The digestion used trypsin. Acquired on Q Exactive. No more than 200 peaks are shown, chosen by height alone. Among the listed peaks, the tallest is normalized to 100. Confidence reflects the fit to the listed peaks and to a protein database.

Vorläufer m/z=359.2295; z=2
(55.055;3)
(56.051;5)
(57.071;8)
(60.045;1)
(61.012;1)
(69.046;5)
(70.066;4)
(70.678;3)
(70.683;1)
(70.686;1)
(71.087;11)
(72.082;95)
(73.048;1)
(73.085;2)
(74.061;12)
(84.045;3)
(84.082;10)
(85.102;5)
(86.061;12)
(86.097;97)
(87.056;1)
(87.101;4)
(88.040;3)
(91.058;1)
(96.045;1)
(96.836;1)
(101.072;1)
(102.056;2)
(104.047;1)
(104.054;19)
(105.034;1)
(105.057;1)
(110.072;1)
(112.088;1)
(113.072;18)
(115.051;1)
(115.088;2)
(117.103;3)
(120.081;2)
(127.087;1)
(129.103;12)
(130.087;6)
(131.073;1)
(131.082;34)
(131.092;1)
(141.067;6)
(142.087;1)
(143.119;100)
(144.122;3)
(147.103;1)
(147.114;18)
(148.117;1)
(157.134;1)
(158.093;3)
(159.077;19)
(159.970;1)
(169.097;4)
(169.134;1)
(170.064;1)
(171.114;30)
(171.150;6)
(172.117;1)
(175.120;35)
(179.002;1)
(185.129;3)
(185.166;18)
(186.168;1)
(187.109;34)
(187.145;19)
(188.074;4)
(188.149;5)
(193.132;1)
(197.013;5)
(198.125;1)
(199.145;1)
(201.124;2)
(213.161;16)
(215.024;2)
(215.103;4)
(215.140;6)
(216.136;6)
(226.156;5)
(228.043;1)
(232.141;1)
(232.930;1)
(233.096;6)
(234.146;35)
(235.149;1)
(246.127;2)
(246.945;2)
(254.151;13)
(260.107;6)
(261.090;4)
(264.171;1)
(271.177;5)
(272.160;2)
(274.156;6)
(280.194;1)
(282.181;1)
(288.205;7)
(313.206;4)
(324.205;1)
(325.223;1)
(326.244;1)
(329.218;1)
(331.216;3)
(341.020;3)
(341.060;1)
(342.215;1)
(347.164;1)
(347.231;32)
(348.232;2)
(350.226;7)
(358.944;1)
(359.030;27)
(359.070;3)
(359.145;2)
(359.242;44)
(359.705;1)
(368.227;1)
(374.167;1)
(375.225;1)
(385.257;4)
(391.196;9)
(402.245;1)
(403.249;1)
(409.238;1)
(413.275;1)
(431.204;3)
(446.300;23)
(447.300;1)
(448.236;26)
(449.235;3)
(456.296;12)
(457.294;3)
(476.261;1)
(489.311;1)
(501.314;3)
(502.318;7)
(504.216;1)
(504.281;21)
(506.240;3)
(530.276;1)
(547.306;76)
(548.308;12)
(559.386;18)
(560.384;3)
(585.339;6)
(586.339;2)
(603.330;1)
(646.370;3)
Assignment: GTLVLSK 0.95
Chemical formula: C32H60N8O10
Calculated mass: 716.4432 Da
Matched intensity: 38%
Neutral mass: 716.444 Da
Labelled peaks: 86.097 (Imm-L/I); 72.082 (Imm-V); 234.146 (y2); 131.082 (a2); 347.231 (y3); 446.300 (y4); 159.077 (b2); 559.386 (y5); 147.114 (y1); 254.151 (b3-H2O); 74.061 (Imm-T); 129.103 (y1-H2O); 84.082 (Imm-K-NH3); 350.226 (prec-H2O++); 130.087 (y1-NH3); 216.136 (y2-H2O); 141.067 (b2-H2O); 215.140 (y4-NH3++); 87.101 (Imm-L/I iso1); 73.085 (Imm-V iso1); 348.232 (y3 iso1); 272.160 (b3); 329.218 (y3-H2O); 447.300 (y4 iso1); 326.244 (int(LVL)); 280.194 (y5++); 131.092 (y1-NH3 iso1); 148.117 (y1 iso1); 413.275 (int(LVLS)); 235.149 (y2 iso1); 60.045 (Imm-S)